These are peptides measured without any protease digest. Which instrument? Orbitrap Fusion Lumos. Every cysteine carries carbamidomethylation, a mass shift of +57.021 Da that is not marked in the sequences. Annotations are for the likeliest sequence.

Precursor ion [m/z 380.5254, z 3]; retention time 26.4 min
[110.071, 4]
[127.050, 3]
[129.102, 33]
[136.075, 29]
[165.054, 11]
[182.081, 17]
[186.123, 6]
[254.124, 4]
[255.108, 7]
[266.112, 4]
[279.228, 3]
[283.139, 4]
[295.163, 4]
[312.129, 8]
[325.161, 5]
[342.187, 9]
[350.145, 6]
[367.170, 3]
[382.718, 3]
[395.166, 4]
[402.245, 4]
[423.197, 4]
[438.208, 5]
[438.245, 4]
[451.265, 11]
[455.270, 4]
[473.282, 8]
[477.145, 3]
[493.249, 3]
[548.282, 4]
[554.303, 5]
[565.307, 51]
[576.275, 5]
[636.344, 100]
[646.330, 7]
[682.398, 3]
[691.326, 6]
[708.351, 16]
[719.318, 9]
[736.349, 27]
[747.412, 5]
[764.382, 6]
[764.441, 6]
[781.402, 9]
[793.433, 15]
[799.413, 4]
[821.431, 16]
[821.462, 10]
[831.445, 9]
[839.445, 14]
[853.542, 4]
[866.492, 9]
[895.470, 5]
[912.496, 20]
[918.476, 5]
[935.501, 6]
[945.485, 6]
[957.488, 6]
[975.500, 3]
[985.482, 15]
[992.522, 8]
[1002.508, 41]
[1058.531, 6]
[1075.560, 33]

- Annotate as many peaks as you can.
  136.075  Y immonium
182.081  y1
255.108  b3-CH4SO
295.163  y2
312.129  b4-CH4SO
342.187  int ANR
382.718  y6²⁺
451.265  y3
455.270  int ANRL
548.282  y4-NH3
565.307  y4
636.344  y5
747.412  y6-NH3
764.441  y6
781.402  b8-CH4SO
821.462  y7
918.476  y8-NH3
935.501  y8
975.500  y9-NH3
992.522  y9

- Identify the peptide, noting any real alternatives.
  M(ox)GNGKANRLY
How sure: confident

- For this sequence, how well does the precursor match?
  The theoretical m/z is 380.5257, which gives an error of -0.8 ppm.

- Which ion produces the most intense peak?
  The peak at m/z 636.344 is assigned to y5, which represents the last 5 residues (ANRLY), charge 1+.